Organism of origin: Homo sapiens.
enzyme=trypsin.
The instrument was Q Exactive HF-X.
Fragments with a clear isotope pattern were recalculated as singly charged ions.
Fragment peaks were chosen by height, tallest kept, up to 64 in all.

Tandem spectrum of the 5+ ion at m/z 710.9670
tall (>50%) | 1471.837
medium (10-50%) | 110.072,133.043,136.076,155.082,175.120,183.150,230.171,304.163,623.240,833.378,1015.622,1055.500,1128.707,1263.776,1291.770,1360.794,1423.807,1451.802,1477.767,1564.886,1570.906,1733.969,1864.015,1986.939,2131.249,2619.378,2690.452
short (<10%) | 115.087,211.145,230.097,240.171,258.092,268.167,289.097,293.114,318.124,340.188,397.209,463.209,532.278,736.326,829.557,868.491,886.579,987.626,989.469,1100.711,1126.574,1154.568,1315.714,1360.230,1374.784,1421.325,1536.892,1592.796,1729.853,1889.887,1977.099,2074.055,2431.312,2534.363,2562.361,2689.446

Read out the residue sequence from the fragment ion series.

From precursor m/z 710.9670 and charge 5+, the neutral mass comes to 3549.799 Da.

y ladder (C-terminus first), start = water + proton (19.018):
y1 175.120: +156.102 = R
y? 463.209: +288.089 = maybe C(+57.02) + Q; order not shown
y? 623.240: +160.031 = C(+57.02)
y? 736.326: +113.086 = L/I
y? 833.378: +97.052 = P
y? 989.469: +156.091 = maybe R, or G + V; order not shown
y? 1477.767: +488.298 = maybe K(+229.16) + M; order not shown
y? 1592.796: +115.029 = D
y? 1729.853: +137.057 = H
y? 1889.887: +160.034 = C(+57.02)
y? 1986.939: +97.052 = P
Gap between the last y ion and the whole peptide (MH+): 1563.87 = an unassigned stretch

b series, N-terminal residue first, counted from a proton (1.007):
b? 829.557: +828.550 = an unassigned stretch
b? 886.579: +57.022 = G
b? 1015.622: +129.043 = E
b? 1128.707: +113.085 = L/I
b? 1291.770: +163.063 = Y
b? 1451.802: +160.032 = C(+57.02)
b? 1564.886: +113.084 = L/I
b? 2074.055: +509.169 = an unassigned stretch
b? 2431.312: +357.257 = K(+229.16)
b? 2562.361: +131.049 = M
b? 2619.378: +57.017 = G

Between the cleavages of b 2619.378 and y 833.378, by the precursor mass: 99.06 = V

Partial sequence: <gap 828.550>GELYC[Carbamidomethyl]LPC[Carbamidomethyl]HDK[TMT6plex]MGVPLC[Carbamidomethyl]<gap 288.089>R. L is written for L/I.

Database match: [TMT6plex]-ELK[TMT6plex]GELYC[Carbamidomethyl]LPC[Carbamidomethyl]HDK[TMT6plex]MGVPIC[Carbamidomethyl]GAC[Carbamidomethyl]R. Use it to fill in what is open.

[TMT6plex]-ELK[TMT6plex] accounts for the 828.550 gap (calc. 828.547).
GAC[Carbamidomethyl] accounts for the 288.089 gap (calc. 288.089).
Whole peptide: calculated 3549.800 Da, measured 3549.799.

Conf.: 99%
Peak identities:
b6	1128.707
b7	1291.770
b8	1451.802
b5	1015.622
y7	833.378
b16	2619.378
whole tag	230.171
a8	1423.807
y5	623.240
y15	1986.939
immonium Y	136.076
b9	1564.886
immonium C(cam)	133.043
int(LP-CO)	183.150
y1	175.120
y11	1477.767
immonium H	110.072
a7	1263.776
y13	1729.853
y4	463.209
a6	1100.711
b14	2431.312
y12	1592.796
y6	736.326
b13	2074.055
int(LP)	211.145
b15	2562.361
y14	1889.887
b3	829.557
y9	989.469
a9	1536.892
int(PC[Carbamidomethyl]-CO)	230.097
int(PC[Carbamidomethyl])	258.092
a5	987.626
y2-NH3	318.124
a15	2534.363
b4	886.579
int(C[Carbamidomethyl]GA)	289.097